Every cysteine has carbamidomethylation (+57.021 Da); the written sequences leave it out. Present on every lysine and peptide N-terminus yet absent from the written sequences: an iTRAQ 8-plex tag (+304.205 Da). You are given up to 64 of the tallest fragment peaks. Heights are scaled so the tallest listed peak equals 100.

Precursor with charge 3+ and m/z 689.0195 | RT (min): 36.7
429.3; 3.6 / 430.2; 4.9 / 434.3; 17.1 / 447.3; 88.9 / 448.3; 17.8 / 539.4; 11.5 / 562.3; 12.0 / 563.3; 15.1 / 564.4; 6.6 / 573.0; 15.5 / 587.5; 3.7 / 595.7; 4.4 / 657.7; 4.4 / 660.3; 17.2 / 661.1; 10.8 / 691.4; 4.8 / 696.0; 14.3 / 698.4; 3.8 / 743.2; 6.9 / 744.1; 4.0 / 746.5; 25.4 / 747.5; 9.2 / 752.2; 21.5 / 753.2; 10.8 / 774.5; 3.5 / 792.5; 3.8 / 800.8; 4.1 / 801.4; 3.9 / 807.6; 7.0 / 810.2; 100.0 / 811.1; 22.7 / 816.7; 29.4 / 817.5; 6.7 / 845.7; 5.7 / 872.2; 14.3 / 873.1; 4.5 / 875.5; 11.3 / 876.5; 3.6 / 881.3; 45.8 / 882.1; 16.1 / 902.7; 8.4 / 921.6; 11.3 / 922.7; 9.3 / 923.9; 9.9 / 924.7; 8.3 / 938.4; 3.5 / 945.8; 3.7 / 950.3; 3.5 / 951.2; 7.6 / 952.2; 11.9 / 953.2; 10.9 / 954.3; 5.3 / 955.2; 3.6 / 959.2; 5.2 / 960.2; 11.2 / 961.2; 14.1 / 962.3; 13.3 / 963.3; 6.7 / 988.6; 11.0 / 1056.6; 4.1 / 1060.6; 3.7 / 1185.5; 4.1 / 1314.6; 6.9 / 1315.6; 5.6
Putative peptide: EEQTERLEALDANSR (confidence 99%)
Theoretical neutral mass: 2064.0390 Da
Mass error: -1.1 ppm
Matched intensity: 59%
Bonds covered: 13 of 14
Order not fixed by the main ion series: S14-R15
Matched peaks:
y4-NH3 430.2
b1 434.3
y4 447.3
y4 13C 448.3
b6 2+ 539.4
y5 562.3
b2 563.3
b2 13C 564.4
y10 2+ 573.0
b8 2+ 660.3
b3 691.4
b9 2+ 696.0
y7 746.5
y7 13C 747.5
y13 2+ or b10 2+ 752.2
b4-H2O 774.5
b4 792.5
b11 2+ 810.2
y14 2+ 816.7
b12 2+ 845.7
y8 875.5
y8 13C 876.5
b13 2+ 902.7
b5 921.6
y9 988.6
b6-NH3 1060.6

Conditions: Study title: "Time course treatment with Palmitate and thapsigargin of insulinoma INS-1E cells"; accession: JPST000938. The analysed material came from Rattus rattus. Recorded for this sample: material: INS-1E insulinoma cells; strain: INS-1E. The enzyme used for digestion was trypsin. Mass spectrometer LTQ Orbitrap Velos, fragmentation CID. Fragments were measured at unit resolution, so match them within 0.5 m/z.